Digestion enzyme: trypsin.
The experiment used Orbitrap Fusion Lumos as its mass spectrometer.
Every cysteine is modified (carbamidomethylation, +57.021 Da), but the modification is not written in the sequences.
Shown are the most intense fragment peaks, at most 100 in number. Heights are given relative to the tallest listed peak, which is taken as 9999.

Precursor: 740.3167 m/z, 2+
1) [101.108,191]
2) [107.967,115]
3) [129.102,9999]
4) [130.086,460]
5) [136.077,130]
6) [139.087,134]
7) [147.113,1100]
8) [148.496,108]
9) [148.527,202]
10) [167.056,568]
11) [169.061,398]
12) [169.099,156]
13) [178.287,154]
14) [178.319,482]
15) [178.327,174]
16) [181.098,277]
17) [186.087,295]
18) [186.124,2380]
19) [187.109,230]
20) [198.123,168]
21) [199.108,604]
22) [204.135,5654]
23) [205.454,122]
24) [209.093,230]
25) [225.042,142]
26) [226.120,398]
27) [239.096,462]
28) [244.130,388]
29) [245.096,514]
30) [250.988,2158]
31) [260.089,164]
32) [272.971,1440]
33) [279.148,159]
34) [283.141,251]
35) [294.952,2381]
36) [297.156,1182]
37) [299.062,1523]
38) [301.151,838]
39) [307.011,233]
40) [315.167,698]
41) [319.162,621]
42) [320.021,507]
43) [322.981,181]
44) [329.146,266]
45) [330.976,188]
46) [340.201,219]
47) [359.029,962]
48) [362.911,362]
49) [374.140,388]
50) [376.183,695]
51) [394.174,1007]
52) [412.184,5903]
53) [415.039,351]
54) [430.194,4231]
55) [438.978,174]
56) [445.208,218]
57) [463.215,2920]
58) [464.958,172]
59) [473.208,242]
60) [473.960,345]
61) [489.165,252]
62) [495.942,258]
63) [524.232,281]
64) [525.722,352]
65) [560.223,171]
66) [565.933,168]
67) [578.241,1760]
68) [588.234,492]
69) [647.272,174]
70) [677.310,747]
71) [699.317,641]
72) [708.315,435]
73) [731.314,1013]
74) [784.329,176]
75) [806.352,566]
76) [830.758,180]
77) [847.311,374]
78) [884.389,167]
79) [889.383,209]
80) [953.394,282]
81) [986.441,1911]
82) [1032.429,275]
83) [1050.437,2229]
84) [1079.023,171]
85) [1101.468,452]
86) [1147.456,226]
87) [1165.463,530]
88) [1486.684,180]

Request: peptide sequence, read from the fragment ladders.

The precursor has m/z 740.3167 and charge 2+, which gives a neutral mass of 1478.619 Da.

y ions in order from the C-terminus, measured from water plus a proton (19.018):
y1 147.113: +128.095 = K
y2 204.135: +57.022 = G
y3 319.162: +115.027 = D
y4 376.183: +57.021 = G
y5 463.215: +87.032 = S
y6 578.241: +115.026 = D
y7 677.310: +99.069 = V
y8 806.352: +129.042 = E
y9 953.394: +147.042 = M(+15.99)
y10 1050.437: +97.043 = P
y11 1165.463: +115.026 = D
From: last y ion; to: whole peptide (MH+); difference: 314.16 = possibly K + W

Starting from a proton (1.007), the b series reads from the N-terminus:
b 315.167: +314.160 = possibly K + W
b 430.194: +115.027 = D

Together the steps give [gap 314.160]DPM(ox)EVDSGDGK, with each open stretch written as its mass.

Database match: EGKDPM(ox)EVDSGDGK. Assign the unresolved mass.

EGK weighs 314.159, for the gap of 314.160.
The whole peptide comes to 1478.620 Da, against 1478.619 measured.

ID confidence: 99%
Ions assigned: 147.11 -> y1, 204.14 -> y2, 319.16 -> y3, 376.18 -> y4, 463.22 -> y5, 578.24 -> y6, 677.31 -> y7, 806.35 -> y8, 953.39 -> y9, 1050.44 -> y10, 525.72 -> y10++, 1165.46 -> y11, 315.17 -> b3, 430.19 -> b4, 129.10 -> y1-H2O, 130.09 -> y1-NH3, 186.12 -> y2-H2O, 187.11 -> y2-NH3, 301.15 -> y3-H2O, 445.21 -> y5-H2O, 986.44 -> y10-CH4SO, 1032.43 -> y10-H2O, 1101.47 -> y11-CH4SO, 1147.46 -> y11-H2O, 169.06 -> b2-H2O, 297.16 -> b3-H2O, 412.18 -> b4-H2O, 884.39 -> b8-H2O, 708.32 -> precursor-CH4SO++, 731.31 -> precursor-H2O++, 244.13 -> internal-KD, 245.10 -> internal-PM(ox), 260.09 -> internal-DSG, 374.14 -> internal-PM(ox)E, 473.21 -> internal-PM(ox)EV, 489.17 -> internal-DPM(ox)E, 588.23 -> internal-PM(ox)EVD, 101.11 -> imm(K)